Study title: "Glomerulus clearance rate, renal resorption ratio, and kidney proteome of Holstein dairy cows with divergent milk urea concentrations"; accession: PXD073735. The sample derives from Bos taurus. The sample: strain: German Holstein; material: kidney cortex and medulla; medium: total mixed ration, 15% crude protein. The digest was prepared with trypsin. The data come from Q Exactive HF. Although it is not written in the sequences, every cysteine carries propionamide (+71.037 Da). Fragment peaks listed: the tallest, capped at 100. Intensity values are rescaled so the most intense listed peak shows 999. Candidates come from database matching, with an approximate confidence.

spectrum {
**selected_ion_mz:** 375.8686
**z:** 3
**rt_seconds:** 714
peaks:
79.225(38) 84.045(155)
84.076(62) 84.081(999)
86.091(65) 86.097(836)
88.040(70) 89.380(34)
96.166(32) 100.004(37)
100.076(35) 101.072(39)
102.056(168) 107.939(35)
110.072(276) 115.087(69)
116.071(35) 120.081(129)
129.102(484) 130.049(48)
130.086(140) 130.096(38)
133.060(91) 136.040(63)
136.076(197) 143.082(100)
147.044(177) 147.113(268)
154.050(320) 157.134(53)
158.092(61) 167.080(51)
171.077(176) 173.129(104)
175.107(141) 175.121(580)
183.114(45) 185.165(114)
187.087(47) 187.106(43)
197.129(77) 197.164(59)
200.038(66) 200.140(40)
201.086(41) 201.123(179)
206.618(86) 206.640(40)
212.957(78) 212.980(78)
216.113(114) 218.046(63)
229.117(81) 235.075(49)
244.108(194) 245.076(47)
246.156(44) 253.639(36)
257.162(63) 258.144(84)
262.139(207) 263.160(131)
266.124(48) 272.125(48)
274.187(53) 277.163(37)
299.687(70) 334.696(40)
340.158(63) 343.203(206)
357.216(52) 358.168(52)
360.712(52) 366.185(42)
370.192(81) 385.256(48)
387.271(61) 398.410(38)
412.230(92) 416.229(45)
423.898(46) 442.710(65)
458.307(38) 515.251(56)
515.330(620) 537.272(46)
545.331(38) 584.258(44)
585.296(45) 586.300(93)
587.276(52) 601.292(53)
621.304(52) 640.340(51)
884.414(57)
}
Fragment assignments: 147.11: y1, 412.23: y3, 206.62: y3^2, 263.16: y4^2, 640.34: y5, 884.41: y7, 442.71: y7^2, 357.22: b3, 129.10: y1-H2O, 130.09: y1-NH3, 257.16: y2-H2O, 258.14: y2-NH3, 584.26: b5-NH3, 370.19: precursor-NH3^3, 84.05: E-H2O immonium, 84.08: K-NH3 immonium, 86.10: L/I immonium, 88.04: D immonium, 101.07: Q immonium, 102.06: E immonium, 110.07: H immonium
Peptide: KLDEDLHQK (confidence 0.90)
Formula: C48H80N14O17 | Theoretical neutral mass: 1124.5826 Da | Mass error: +1.2 ppm | Cleavages seen: 6 of 8 | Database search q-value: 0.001 | Organism: Bos taurus | Precursor neutral mass: 1124.584 Da